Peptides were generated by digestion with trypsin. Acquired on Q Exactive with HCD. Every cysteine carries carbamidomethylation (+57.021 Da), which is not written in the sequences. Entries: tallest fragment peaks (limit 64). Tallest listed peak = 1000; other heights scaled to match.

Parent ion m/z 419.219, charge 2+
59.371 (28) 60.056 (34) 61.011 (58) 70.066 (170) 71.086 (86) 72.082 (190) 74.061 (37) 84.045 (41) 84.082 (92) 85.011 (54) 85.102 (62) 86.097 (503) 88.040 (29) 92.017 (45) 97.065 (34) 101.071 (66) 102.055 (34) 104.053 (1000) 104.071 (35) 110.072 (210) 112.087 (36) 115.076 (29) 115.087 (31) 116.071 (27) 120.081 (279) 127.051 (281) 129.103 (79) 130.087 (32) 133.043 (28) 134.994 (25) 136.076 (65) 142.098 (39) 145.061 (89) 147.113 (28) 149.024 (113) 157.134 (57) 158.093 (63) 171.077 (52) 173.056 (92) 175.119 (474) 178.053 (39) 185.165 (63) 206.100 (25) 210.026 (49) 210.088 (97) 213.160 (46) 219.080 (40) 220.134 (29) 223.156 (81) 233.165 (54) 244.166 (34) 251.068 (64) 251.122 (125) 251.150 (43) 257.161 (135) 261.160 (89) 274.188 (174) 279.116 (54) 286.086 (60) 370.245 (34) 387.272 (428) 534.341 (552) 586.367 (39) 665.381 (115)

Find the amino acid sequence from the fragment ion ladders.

The neutral mass of the precursor (m/z 419.219, 2+) is 836.423 Da.

y ladder as read from the C-terminus, with water plus a proton (19.018) as the base:
y1 175.119: +156.101 = R
y2 274.188: +99.069 = V
y3 387.272: +113.084 = L/I
y4 534.341: +147.069 = F
y5 665.381: +131.040 = M
How far from the last y ion to MH+? 172.05 = a gap that could be D + G

Together the steps give (172.05 Da)MFLVR, with each open stretch written as its mass. Read L as L or I.

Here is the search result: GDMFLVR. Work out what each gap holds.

GD accounts for the 172.05 gap (calc. 172.048).
Total: 836.421 Da calculated, 836.423 Da from the precursor.

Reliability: 98%
Peak annotations:
72.08 imm. V
86.10 imm. L/I
88.04 imm. D
104.05 imm. M
112.09 imm. R-NH3
120.08 imm. F
145.06 a2
158.09 y1-NH3
173.06 b2
175.12 y1
185.17 internal LV-CO
213.16 internal LV
233.17 internal FL-CO
251.12 internal MF-CO
257.16 y2-NH3
261.16 internal FL
274.19 y2
279.12 internal MF
286.09 b3-H2O
370.25 y3-NH3
387.27 y3
534.34 y4
665.38 y5